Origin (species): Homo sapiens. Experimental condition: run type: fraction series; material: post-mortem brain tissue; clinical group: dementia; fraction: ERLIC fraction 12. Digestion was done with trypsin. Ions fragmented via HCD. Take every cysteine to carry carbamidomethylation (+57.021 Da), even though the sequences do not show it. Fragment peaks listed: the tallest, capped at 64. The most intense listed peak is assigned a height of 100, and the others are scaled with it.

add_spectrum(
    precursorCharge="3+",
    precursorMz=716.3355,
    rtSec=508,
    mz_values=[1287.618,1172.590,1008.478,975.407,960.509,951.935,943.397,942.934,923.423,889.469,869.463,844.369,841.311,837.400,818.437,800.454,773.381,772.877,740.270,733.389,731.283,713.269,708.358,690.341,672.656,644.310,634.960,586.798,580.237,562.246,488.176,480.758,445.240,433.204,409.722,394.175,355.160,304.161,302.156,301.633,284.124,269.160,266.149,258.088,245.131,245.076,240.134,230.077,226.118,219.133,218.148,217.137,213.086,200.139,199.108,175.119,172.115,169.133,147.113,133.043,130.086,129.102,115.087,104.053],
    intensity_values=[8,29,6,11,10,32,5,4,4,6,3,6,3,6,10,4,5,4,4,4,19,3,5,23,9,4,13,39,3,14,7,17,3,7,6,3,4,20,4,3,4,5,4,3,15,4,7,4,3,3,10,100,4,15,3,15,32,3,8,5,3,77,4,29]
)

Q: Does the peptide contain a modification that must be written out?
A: No reportable modification.

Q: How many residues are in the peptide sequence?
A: Residue count: 19.

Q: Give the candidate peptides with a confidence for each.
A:
- MLGGDEEKDPDAAKKEEER - 99%

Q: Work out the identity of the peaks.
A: [(104.053, "immonium M"), (175.119, "y1"), (200.139, "int AK"), (213.086, "int DP"), (217.137, "a2"), (230.077, "int GGD"), (245.076, "int DE"), (245.131, "b2"), (284.124, "int PDA"), (302.156, "b3"), (304.161, "y2"), (355.160, "int PDAA"), (409.722, "y6²⁺"), (433.204, "y3"), (445.240, "y7²⁺"), (480.758, "y8²⁺"), (562.246, "y4"), (586.798, "y10²⁺"), (634.960, "y17³⁺"), (644.310, "y11²⁺"), (672.656, "y18³⁺"), (690.341, "y5"), (708.358, "y12²⁺"), (772.877, "y13²⁺"), (773.381, "y13²⁺ isotope"), (818.437, "y6"), (837.400, "y14²⁺"), (889.469, "y7"), (923.423, "y16²⁺"), (942.934, "y17-H2O²⁺"), (951.935, "y17²⁺"), (960.509, "y8"), (975.407, "b9"), (1008.478, "y18²⁺"), (1172.590, "y10"), (1287.618, "y11")]